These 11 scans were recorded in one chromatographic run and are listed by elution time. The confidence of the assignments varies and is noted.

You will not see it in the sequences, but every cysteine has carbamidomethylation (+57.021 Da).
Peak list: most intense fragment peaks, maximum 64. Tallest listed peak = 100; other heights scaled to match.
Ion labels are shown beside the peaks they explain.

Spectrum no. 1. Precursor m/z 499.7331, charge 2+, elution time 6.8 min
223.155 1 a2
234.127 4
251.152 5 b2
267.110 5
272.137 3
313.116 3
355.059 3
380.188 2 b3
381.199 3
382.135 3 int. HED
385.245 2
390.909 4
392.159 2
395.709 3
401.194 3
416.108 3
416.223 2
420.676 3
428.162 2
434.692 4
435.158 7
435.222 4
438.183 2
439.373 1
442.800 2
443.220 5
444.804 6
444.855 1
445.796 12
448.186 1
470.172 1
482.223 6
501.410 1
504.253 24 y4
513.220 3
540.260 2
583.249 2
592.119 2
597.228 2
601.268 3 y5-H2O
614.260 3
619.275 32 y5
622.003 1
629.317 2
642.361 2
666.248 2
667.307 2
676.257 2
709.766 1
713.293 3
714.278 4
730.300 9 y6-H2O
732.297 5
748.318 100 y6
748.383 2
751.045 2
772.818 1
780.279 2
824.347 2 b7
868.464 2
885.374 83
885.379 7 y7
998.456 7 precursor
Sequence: LHEDSNQR 55% or LHDESNQR 20%
The order of two neighbouring residues is in doubt.

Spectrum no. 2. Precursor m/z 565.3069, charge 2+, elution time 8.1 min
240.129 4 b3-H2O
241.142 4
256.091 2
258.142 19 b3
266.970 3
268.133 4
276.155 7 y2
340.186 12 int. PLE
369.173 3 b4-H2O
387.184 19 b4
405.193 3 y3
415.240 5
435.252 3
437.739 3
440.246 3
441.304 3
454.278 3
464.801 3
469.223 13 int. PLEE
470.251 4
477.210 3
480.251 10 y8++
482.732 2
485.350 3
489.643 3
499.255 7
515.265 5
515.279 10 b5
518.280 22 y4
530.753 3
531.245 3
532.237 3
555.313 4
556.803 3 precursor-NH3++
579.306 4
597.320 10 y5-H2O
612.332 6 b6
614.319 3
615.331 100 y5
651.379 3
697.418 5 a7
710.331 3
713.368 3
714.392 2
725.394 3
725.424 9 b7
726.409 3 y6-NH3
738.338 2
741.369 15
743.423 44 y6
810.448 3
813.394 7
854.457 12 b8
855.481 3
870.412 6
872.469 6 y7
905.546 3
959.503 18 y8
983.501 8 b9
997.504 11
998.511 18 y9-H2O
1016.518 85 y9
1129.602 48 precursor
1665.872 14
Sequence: IGSEKPLEEK 99%
Calculated monoisotopic mass: 1128.6027 Da
Precursor error: -3.0 ppm
Share of listed intensity explained: 75%
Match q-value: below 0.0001

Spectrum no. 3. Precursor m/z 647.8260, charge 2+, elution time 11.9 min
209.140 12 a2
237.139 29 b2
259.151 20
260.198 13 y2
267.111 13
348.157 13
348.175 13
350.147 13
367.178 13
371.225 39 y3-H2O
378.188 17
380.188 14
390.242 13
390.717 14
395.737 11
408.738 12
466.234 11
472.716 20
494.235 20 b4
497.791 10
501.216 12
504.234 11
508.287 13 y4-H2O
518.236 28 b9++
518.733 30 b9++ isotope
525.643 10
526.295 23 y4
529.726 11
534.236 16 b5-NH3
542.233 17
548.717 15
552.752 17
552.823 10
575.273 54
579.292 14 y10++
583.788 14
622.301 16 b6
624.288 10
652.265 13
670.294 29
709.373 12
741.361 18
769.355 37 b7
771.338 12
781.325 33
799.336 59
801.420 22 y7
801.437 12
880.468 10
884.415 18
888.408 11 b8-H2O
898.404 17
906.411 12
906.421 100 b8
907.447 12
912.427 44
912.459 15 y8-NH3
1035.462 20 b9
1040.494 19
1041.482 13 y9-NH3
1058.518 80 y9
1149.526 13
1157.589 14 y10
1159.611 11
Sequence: HVEQGAFHELK 99%
Calculated monoisotopic mass: 1293.6466 Da
Precursor error: -7.1 ppm
Share of listed intensity explained: 44%
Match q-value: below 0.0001

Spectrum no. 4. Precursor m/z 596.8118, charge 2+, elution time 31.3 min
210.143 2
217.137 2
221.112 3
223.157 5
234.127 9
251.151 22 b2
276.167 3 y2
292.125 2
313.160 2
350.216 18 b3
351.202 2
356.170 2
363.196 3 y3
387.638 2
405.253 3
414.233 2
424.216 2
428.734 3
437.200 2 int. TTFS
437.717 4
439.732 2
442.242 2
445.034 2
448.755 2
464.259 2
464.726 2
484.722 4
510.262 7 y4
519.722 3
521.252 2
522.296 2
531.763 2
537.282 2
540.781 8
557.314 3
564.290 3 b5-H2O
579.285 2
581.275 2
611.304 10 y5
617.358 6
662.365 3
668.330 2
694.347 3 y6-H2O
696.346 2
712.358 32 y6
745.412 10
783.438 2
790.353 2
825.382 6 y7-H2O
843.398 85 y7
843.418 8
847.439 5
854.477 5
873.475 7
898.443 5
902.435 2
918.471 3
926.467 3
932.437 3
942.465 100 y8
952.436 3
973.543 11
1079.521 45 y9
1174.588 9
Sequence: IHVMTTFSTR 99%
Calculated monoisotopic mass: 1191.6070 Da
Precursor error: +1.7 ppm
Share of listed intensity explained: 65%
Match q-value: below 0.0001

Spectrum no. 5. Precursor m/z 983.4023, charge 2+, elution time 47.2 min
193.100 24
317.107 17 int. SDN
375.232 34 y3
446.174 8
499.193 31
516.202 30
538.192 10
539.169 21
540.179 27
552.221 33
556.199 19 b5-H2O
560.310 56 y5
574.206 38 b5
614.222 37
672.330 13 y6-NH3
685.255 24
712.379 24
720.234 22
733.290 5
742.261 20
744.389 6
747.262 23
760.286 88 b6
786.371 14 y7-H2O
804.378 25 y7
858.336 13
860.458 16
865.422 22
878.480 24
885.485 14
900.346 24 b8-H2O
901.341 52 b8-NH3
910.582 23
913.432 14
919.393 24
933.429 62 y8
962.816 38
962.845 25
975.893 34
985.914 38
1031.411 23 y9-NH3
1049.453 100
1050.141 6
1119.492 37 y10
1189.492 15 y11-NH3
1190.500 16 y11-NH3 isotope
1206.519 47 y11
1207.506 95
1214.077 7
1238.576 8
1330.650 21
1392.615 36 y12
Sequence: (ac)-SSDNQWSADEDEGQLSR 90%
Calculated monoisotopic mass: 1964.7984 Da
Precursor error: -4.3 ppm
Share of listed intensity explained: 42%
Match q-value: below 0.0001

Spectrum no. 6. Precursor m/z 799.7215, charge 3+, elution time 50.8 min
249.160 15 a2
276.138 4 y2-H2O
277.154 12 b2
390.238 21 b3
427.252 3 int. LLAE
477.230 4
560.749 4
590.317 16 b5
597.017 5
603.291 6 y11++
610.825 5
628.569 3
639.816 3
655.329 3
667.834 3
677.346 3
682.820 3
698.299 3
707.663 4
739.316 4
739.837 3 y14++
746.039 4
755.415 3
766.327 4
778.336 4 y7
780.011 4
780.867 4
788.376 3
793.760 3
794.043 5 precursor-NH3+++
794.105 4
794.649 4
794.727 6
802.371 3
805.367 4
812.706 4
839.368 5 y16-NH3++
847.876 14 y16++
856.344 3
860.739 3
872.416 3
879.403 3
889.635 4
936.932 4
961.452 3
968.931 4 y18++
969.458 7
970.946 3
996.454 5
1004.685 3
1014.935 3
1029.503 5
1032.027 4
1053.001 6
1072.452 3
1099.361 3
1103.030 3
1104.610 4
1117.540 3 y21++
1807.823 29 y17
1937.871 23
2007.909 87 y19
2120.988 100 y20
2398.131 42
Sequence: YLLAEISEDSAPTKTDQGPSM(ox)K 90%
Calculated monoisotopic mass: 2396.1417 Da
Precursor error: +0.4 ppm
Share of listed intensity explained: 59%
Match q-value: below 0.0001

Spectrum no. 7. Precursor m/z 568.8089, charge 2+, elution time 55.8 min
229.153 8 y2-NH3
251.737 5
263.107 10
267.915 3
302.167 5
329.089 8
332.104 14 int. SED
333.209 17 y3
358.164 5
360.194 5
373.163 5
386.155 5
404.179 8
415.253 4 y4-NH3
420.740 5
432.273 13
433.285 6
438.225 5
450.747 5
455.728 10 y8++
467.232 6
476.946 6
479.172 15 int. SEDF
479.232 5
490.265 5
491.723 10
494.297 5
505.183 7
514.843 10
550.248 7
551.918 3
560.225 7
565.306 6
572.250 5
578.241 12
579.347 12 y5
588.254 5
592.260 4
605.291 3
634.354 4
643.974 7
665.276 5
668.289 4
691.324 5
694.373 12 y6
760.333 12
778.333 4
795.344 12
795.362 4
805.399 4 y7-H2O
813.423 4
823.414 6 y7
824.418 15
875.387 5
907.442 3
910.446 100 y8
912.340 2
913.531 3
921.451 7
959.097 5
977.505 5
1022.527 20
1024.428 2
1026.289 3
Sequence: LLSEDFVSVK 99%
Calculated monoisotopic mass: 1135.6125 Da
Precursor error: -8.1 ppm
Share of listed intensity explained: 38%
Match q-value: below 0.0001

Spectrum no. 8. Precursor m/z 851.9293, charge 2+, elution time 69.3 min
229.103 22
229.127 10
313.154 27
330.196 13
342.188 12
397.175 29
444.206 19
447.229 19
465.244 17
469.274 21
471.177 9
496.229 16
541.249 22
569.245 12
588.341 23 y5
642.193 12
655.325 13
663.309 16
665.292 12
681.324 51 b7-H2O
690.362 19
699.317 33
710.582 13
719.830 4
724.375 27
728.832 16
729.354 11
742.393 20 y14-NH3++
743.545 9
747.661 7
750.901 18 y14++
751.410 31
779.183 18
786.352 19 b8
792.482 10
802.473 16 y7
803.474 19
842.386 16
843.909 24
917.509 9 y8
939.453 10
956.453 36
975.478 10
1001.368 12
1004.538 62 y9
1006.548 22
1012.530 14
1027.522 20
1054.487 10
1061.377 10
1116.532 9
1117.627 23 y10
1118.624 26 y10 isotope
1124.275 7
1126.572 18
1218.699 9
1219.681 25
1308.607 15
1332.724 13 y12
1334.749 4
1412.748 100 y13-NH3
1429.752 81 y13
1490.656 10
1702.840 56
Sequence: DSAPNTLSDLTTQALR 99%
Calculated monoisotopic mass: 1701.8533 Da
Precursor error: -5.5 ppm
Share of listed intensity explained: 35%
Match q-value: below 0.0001

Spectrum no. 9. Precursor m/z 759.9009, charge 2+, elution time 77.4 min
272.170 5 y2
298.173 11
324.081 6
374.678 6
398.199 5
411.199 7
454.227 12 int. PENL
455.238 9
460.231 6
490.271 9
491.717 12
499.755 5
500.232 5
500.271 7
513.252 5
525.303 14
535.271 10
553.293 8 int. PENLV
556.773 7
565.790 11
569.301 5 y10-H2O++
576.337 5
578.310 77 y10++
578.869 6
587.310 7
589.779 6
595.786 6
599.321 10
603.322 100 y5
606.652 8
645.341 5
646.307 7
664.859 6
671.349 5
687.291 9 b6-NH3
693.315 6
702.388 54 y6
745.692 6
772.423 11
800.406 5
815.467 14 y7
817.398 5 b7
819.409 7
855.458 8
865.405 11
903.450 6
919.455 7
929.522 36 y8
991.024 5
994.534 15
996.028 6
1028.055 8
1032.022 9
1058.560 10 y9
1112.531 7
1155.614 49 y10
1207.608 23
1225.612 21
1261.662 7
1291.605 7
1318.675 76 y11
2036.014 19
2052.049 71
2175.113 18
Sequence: SLYPENLVPSFPR 99%
Calculated monoisotopic mass: 1517.7878 Da
Precursor error: -0.4 ppm
Share of listed intensity explained: 49%
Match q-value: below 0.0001

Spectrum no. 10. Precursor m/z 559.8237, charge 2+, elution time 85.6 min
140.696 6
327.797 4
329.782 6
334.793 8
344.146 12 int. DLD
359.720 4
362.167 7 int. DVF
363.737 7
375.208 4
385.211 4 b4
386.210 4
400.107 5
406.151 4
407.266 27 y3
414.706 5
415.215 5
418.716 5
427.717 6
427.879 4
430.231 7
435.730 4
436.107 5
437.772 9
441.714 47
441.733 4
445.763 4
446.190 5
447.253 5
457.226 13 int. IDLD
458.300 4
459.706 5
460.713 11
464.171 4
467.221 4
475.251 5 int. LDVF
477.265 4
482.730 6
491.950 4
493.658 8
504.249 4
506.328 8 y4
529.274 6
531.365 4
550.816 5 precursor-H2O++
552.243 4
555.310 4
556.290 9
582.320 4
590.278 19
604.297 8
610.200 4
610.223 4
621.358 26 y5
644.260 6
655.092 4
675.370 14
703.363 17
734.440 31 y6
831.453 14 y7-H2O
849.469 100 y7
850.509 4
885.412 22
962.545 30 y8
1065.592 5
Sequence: GVIDLDVFLK 99%
Calculated monoisotopic mass: 1117.6383 Da
Precursor error: -4.9 ppm
Share of listed intensity explained: 44%
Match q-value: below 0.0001

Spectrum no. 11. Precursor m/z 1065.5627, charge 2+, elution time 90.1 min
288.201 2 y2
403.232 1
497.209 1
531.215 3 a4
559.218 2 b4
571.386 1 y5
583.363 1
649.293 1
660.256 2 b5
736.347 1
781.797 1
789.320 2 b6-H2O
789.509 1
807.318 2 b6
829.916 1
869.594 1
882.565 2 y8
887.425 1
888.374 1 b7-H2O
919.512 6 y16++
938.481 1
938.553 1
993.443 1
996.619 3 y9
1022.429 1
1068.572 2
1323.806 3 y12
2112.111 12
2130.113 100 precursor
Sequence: EYHETFVDINPLTGIILR 90%
Calculated monoisotopic mass: 2129.1157 Da
Precursor error: -2.3 ppm
Share of listed intensity explained: 81%
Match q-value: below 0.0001

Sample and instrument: Source species: Bos taurus. Recorded for this sample: material: pool of 4 embryos; time: 4-6 cell stage. The proteins had been digested by trypsin. Analysis was carried out on timsTOF.